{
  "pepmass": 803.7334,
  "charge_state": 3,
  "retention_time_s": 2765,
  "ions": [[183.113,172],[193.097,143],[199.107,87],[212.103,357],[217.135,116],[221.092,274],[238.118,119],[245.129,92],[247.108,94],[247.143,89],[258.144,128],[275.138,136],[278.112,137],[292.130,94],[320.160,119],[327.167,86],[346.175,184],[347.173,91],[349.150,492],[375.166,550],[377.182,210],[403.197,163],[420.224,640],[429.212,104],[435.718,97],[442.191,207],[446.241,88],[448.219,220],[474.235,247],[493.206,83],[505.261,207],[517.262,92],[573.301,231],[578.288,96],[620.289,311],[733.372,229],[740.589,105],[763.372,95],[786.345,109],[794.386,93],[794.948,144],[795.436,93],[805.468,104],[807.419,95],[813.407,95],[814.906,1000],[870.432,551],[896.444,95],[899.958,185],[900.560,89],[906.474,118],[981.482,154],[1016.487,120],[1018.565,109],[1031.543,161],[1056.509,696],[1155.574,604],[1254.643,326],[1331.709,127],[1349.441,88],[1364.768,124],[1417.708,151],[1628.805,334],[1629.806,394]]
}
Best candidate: AGYGVYGLPNYVVWHIDTQEK [99%]
PTMs: none
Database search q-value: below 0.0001
Protein: Uncharacterized protein (CTHT_0063550, G0SEF4)
Position in protein: 368-388
Neutral mass: 2408.178 Da
Order not fixed by the main ion series: A1-Y3, G7-L8, P9-N10, T18-K21
Annotated peaks: 193.10 [internal GY-CO] | 212.10 [internal PN] | 221.09 [internal GY] | 258.14 [y2-H2O] | 278.11 [internal NY] | 292.13 [b3] | 320.16 [internal YGV] | 349.15 [b4] | 375.17 [internal PNY] | 377.18 [internal NYV] | 420.22 [a5] | 435.72 [y7++] | 448.22 [b5] | 474.24 [internal PNYV] | 505.26 [y4] | 573.30 [internal PNYVV] | 578.29 [y9++] | 620.29 [y5] | 733.37 [y6] | 763.37 [b8-H2O] | 814.91 [y13++] | 870.43 [y7] | 899.96 [y15++] | 981.48 [y16++] | 1056.51 [y8] | 1155.57 [y9] | 1254.64 [y10] | 1417.71 [y11] | 1628.81 [y13] | 1629.81 [y13 iso1]

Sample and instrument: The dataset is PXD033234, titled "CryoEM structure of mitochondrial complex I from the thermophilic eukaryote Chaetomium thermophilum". The sample was taken from Thermochaetoides thermophila. enzyme=trypsin. Note that the data were acquired on Orbitrap Fusion Lumos with HCD fragmentation.